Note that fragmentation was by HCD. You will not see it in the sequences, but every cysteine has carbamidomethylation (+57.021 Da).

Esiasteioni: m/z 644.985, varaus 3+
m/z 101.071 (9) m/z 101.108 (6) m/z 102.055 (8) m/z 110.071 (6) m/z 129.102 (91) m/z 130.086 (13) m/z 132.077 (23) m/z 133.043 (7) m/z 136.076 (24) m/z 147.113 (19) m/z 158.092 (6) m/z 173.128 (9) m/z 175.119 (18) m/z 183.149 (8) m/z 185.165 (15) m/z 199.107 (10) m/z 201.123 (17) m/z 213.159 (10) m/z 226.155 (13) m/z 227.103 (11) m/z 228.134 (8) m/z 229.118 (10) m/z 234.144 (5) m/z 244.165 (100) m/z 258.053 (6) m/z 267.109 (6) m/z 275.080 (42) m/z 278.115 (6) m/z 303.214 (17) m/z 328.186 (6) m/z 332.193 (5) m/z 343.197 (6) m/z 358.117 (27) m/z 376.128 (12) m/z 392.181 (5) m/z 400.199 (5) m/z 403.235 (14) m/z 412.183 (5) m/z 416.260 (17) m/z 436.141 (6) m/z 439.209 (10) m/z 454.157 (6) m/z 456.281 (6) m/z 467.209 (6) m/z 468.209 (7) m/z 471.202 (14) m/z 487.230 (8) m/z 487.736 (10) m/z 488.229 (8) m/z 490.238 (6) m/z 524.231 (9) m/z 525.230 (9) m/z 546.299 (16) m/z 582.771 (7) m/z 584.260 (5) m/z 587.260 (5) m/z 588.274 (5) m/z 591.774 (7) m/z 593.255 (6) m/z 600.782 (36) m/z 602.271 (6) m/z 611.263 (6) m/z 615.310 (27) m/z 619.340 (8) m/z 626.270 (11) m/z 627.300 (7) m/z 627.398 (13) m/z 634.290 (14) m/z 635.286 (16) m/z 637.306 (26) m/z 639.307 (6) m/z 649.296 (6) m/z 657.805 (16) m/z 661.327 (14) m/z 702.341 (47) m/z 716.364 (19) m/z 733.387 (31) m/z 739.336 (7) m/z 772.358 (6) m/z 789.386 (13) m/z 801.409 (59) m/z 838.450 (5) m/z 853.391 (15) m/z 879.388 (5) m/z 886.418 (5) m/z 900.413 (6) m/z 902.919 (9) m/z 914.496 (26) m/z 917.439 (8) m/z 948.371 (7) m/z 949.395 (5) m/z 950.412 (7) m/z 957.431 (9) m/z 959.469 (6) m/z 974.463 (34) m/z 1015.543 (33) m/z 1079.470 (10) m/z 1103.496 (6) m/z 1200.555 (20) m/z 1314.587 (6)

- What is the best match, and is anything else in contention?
  KVDLYNPEGQQDQDRK [99%]

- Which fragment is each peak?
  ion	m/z
imm(Q)	101.071
a(1)	101.108
imm(E)	102.055
y(1)-H2O	129.102
y(1)-NH3	130.086
imm(Y)	136.076
y(1)	147.113
y(2)	303.214
int(VDL)	328.186
b(3)	343.197
int(DLY)	392.181
int(PEGQ)	412.183
b(4)	456.281
y(8) 2+	487.736
y(4)	546.299
y(10)-H2O 2+	591.774
y(10) 2+	600.782
b(5)	619.340
parent-NH3 3+	639.307
y(11)-NH3 2+	649.296
y(11) 2+	657.805
y(5)	661.327
b(6)-NH3	716.364
b(6)	733.387
y(12) 2+	739.336
y(6)-NH3	772.358
y(6)	789.386
y(14) 2+	853.391
y(7)-NH3	900.413
y(15) 2+	902.919
y(7)	917.439
y(8)-NH3	957.431
y(8)	974.463
y(9)	1103.496
y(10)	1200.555

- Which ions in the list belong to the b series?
  b3, b4, b5 and b6.

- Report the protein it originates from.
  A-kinase anchor protein 4 (AKAP4, Q5JQC9), residues 25 to 40.